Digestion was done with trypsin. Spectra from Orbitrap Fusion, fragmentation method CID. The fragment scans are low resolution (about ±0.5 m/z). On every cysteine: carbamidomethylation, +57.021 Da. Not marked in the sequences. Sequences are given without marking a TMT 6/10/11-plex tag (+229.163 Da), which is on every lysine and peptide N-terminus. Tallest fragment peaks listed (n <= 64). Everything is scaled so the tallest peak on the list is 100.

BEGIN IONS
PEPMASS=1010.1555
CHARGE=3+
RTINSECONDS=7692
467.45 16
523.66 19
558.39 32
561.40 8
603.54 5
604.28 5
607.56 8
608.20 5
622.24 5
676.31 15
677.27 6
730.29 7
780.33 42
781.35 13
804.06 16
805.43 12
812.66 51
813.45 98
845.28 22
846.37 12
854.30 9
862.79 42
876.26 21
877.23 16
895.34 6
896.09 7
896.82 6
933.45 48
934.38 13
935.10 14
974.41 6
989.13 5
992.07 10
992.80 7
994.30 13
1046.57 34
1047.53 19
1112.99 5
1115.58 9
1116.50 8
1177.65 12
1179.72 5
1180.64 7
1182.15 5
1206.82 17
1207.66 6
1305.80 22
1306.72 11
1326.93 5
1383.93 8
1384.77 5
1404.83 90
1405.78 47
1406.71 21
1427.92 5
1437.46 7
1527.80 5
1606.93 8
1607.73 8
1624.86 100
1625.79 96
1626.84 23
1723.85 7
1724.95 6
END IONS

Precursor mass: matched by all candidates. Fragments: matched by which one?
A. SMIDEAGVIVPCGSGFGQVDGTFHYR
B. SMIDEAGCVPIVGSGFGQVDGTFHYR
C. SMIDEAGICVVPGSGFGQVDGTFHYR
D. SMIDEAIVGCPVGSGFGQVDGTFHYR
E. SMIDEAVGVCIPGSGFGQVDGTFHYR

Answer: C
b and y ions matched: 15 for A, 17 for B, 24 for C, 20 for D and 17 for E.

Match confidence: almost certain, 99%
Matched peaks:
b7^2+	467.45
b3	561.40
y4	622.24
b4	676.31
b4 13C	677.27
y6	780.33
y6 13C	781.35
y15-H2O^2+	804.06
b5	805.43
y15^2+	812.66
y16^2+	862.79
b6	876.26
y7	895.34
b7	933.45
b7 13C	934.38
y18^2+	992.07
y8	994.30
b8	1046.57
b8 13C	1047.53
y10	1179.72
b9	1206.82
b9 13C	1207.66
b10	1305.80
b10 13C	1306.72
b11	1404.83
b11 13C	1405.78
b25^2+	1427.92
y14	1527.80
y15	1624.86
y15 13C	1625.79
y16	1723.85
y16 13C	1724.95